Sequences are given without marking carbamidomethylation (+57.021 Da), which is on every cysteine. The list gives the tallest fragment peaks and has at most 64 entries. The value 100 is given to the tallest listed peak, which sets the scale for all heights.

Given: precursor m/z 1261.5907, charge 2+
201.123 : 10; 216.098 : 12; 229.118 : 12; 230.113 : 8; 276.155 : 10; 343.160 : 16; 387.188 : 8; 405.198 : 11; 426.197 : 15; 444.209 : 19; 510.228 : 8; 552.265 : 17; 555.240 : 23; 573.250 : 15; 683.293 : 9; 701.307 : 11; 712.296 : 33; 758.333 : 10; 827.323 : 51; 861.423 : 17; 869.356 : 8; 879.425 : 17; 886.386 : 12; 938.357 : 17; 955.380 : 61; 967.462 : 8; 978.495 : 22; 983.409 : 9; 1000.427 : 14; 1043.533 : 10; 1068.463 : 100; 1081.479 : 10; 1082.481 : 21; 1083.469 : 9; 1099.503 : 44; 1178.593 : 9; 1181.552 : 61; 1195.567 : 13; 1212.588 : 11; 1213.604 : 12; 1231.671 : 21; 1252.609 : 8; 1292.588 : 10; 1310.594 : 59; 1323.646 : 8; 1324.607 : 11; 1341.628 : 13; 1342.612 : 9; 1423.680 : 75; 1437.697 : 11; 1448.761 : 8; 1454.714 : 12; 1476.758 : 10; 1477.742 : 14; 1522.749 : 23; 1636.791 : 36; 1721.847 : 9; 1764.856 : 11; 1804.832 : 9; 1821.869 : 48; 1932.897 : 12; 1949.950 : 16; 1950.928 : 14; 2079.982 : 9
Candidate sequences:
1. DINTEQGQNVLEILQDCFEEK, very high
Formula: C106H168N28O41S | Mass error: +1.0 ppm | Explained intensity: 81% | Backbone bonds with an ion: 18 of 20 | Protein match: Centromere protein C (CENPC, Q03188) | Organism: Homo sapiens | Observed mass: 2521.167 Da | Order taken from the database: D1-I2, E20-K21
Interpreted peaks:
201.123,a2+
216.098,int NT
229.118,b2+
276.155,y2+
343.160,b3+
387.188,y3-H2O+
405.198,y3+
426.197,b4-H2O+
444.209,b4+
552.265,y4+
555.240,b5-H2O+
573.250,b5+
683.293,b6-H2O+
701.307,b6+
712.296,y5+
758.333,b7+
827.323,y6+
869.356,b8-NH3+
886.386,b8+
938.357,y7-NH3+
955.380,y7+
983.409,b9-NH3+
1000.427,b9+
1068.463,y8+
1081.479,b10-H2O+
1082.481,b10-NH3+
1099.503,b10+
1181.552,y9+
1195.567,b11-NH3+
1212.588,b11+
1292.588,y10-H2O+
1310.594,y10+
1324.607,b12-NH3+
1341.628,b12+
1423.680,y11+
1437.697,b13-NH3+
1454.714,b13+
1522.749,y12+
1636.791,y13+
1764.856,y14+
1804.832,y15-NH3+
1821.869,y15+
1932.897,y16-NH3+
1949.950,y16+

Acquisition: Sample organism: Homo sapiens. Conditions of this sample: strain: U2OS; treatment: hydroxyurea; time: 24 h; extract: His10-SUMO-2 conjugate purification (denaturing). The digest was prepared with trypsin. Fragmented by HCD.